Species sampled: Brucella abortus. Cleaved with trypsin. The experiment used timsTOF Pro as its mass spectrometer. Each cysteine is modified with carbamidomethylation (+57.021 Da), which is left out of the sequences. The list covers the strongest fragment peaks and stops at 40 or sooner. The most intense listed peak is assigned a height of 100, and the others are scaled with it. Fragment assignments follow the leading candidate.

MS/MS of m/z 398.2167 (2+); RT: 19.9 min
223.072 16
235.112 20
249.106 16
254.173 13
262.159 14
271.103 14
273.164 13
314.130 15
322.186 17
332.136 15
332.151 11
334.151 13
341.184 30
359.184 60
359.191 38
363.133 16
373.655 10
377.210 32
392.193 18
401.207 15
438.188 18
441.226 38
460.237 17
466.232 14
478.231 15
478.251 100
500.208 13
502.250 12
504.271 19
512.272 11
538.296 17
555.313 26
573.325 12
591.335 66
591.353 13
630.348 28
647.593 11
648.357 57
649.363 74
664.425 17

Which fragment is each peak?
y3 +ETK: 377.210
y4 +T: 478.251
y5 +L: 591.335
y6 +G: 648.357
y3-18: 359.191
y4-18: 460.237
y5-18: 573.325
y6-18: 630.348

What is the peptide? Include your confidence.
{"FGLTETK": 0.98}

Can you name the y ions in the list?
y3, y4, y5 and y6.

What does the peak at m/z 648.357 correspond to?
m/z 648.357 is labelled y6, which refers to the last 6 residues (GLTETK), charge 1+.